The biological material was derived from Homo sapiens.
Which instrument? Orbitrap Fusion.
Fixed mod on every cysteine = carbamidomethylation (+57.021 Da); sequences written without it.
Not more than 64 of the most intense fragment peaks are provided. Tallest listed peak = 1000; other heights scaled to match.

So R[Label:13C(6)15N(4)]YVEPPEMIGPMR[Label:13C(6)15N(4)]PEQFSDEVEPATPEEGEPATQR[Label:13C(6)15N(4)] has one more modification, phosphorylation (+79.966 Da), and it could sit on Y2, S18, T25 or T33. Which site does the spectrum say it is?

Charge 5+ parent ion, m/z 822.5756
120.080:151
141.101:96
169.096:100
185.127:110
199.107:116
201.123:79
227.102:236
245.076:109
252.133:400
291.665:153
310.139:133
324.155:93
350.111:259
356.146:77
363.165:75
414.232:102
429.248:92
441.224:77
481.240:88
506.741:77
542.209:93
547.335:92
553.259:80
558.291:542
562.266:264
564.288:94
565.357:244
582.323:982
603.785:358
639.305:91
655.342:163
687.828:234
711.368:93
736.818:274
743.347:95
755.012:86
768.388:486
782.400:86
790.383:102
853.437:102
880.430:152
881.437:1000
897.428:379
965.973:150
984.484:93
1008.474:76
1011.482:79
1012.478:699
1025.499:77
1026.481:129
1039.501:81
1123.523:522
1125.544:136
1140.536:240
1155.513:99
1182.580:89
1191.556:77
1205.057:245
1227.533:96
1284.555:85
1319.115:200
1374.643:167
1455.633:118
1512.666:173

Modification site T25, peptide R[Label:13C(6)15N(4)]YVEPPEMIGPMR[Label:13C(6)15N(4)]PEQFSDEVEPAT[Phospho]PEEGEPATQR[Label:13C(6)15N(4)]. The ions y13^2 at 736.818, b19^2 at 1140.536 and b20^2 at 1205.057 fit T25 and not S18. What is seen for y5 at 582.323, y7 at 768.388 and y10 at 1123.523 fits T25 and does not fit T33. The site that agrees with b4 at 558.291, b7 at 881.437 and b8 at 1012.478 is T25 and not Y2.

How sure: 99%
Interpreted peaks:
immonium F: 120.08
PA-CO internal: 141.10
PA internal: 169.10
y1: 185.13
y3-NH3^2: 199.11
EP internal: 227.10
DE internal: 245.08
y5^2: 291.67
EPP internal: 324.16
PAT[Phospho] internal: 350.11
PEE internal: 356.15
QFS internal: 363.17
y3: 414.23
b3: 429.25
b7^2: 441.22
b8^2: 506.74
PEEGE internal: 542.21
y10-H2O^2: 553.26
b4: 558.29
y10^2: 562.27
y5: 582.32
y11-H3PO4^2: 603.79
y12-H3PO4^2: 639.31
b5: 655.34
y13-H3PO4^2: 687.83
y6: 711.37
y13^2: 736.82
y7: 768.39
a7: 853.44
b7: 881.44
y8: 897.43
b16^2: 965.97
a8: 984.48
b8: 1012.48
b17^2: 1039.50
y10: 1123.52
b19^2: 1140.54
b10: 1182.58
b20^2: 1205.06
y32^3: 1227.53
b22^2: 1319.12
y13-H3PO4: 1374.64